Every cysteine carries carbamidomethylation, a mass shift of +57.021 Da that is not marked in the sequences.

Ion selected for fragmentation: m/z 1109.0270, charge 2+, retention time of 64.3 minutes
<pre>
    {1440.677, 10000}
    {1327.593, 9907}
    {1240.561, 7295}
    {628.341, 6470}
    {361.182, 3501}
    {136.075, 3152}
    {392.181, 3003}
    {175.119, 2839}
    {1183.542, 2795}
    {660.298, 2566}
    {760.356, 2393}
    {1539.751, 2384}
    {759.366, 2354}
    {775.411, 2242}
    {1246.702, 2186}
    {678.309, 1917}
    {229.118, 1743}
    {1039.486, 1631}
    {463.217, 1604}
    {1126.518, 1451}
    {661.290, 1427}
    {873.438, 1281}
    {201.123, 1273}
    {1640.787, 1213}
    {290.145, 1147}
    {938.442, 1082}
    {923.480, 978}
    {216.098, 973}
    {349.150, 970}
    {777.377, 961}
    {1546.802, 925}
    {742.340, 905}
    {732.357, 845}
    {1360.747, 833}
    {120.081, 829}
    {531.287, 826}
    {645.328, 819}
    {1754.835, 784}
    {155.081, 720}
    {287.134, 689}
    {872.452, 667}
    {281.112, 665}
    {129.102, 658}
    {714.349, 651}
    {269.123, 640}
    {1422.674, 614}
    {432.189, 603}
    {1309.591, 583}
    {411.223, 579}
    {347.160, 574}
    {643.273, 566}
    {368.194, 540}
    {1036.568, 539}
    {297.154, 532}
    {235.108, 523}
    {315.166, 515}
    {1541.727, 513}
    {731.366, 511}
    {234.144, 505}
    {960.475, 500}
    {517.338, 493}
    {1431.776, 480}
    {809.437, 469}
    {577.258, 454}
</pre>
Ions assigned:
175.119	y1 +R
290.145	y2 +D
938.442	y8
1039.486	y9 +T
1126.518	y10 +S
1183.542	y11 +G
1240.561	y12 +G
1327.593	y13 +S
1440.677	y14 +L
1539.751	y15 +V
1640.787	y16 +T
1754.835	y17 +N
229.118	b2 +DL
392.181	b3 +Y
463.217	b4 +A
577.258	b5 +N
678.309	b6 +T
777.377	b7 +V
1309.591	y13-H2O
1422.674	y14-H2O
660.298	b6-H2O
759.366	b7-H2O
760.356	b7-NH3
872.452	b8-H2O
873.438	b8-NH3
201.123	a2
155.081	int(PG)
216.098	int(NT)
235.108	int(YA)
269.123	int(ANT-H2O)
287.134	int(ANT)
297.154	int(NTV-H2O)
315.166	int(NTV)
349.150	int(YAN)
136.075	imm Y
Match: DLYANTVLSGGSTMYPGISDR
How sure: 0.99
Calculated monoisotopic mass: 2216.0419 Da
Precursor error: -1.1 ppm
Residues the ladder does not order: D1-L2, M14-S19

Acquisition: The peptides result from digestion with trypsin. Ions fragmented via HCD.